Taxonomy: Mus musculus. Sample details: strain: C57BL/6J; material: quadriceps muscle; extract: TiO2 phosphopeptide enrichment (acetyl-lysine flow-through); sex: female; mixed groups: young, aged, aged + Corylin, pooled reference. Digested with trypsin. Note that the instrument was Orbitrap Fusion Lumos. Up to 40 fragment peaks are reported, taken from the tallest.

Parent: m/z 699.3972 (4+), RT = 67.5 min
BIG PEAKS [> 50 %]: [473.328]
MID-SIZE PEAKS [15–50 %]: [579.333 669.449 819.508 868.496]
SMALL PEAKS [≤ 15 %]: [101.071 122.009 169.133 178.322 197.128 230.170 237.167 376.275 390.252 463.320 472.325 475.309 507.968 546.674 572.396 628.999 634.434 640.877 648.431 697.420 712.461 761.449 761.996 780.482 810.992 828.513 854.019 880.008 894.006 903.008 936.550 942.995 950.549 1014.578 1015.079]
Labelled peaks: 376.28: y1 +K[TMT6plex], 473.33: y2 +P, 237.17: y2 2+, 572.40: y3 +V, 669.45: y4 +P, 640.88: b7 2+, 697.42: b8 2+ +I, 761.45: b9 2+ +Q, 507.97: b9 3+, 868.50: b11 2+ +VD, 579.33: b11 3+, 943.00: b12 2+ +C[Methylthio], 629.00: b12 3+, 780.48: y5-NH3, 463.32: b4-H3PO4 2+, 648.43: b8-H3PO4 2+, 712.46: b9-H3PO4 2+, 762.00: b10-H3PO4 2+, 819.51: b11-H3PO4 2+, 894.01: b12-H3PO4 2+, 950.55: b13-H3PO4 2+, 1014.58: b14-H3PO4 2+, 169.13: int(PV-CO), 197.13: int(PV), 101.07: imm Q, 230.17: tag ion, 1015.08: b14-H3PO4 2+ M+1
Assignment: [TMT6plex]-RK[TMT6plex]LS[Phospho]SIGIQVDC[Methylthio]IQPVPK[TMT6plex]
How sure: 55%
Not ruled out: [TMT6plex]-RK[TMT6plex]LSS[Phospho]IGIQVDC[Methylthio]IQPVPK[TMT6plex] (confidence 40%)
Too few site-determining ions to place the modification firmly.
Taxon: Mus musculus